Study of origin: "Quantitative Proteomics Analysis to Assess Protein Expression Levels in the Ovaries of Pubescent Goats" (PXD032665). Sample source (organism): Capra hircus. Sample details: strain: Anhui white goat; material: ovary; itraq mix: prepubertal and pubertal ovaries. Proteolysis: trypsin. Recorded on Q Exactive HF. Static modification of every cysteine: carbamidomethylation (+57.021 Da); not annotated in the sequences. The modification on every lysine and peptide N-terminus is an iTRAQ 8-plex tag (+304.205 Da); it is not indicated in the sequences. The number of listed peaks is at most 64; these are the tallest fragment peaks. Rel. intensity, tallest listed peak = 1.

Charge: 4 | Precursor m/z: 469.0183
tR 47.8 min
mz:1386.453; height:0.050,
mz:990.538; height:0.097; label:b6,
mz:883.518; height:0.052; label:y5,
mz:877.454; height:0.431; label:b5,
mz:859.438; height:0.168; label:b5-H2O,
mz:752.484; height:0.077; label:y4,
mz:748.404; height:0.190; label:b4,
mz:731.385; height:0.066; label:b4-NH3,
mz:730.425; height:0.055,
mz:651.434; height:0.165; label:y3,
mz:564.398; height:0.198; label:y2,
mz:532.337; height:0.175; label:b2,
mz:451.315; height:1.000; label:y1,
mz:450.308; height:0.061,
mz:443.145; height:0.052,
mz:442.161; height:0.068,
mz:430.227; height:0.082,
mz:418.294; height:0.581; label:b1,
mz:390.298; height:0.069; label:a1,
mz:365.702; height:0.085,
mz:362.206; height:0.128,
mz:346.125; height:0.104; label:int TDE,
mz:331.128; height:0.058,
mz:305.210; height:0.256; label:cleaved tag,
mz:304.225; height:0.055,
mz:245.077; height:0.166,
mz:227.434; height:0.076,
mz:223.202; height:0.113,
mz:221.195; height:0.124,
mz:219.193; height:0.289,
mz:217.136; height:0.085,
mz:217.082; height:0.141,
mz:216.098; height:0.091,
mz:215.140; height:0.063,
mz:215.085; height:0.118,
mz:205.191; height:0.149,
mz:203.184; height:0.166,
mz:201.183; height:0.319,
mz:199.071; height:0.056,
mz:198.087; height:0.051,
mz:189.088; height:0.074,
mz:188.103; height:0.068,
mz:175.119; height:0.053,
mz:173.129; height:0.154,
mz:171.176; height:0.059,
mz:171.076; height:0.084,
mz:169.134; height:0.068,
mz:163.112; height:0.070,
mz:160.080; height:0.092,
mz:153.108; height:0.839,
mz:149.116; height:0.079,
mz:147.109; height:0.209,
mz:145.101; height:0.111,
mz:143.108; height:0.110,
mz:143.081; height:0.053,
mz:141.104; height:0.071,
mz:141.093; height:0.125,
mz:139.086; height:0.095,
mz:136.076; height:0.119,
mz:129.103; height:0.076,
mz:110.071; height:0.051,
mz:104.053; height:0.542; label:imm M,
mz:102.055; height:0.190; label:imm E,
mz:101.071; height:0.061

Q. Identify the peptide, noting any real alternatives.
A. {"INTDEIMTSLK": "very high, 99%"}

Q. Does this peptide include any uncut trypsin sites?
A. No missed cleavages.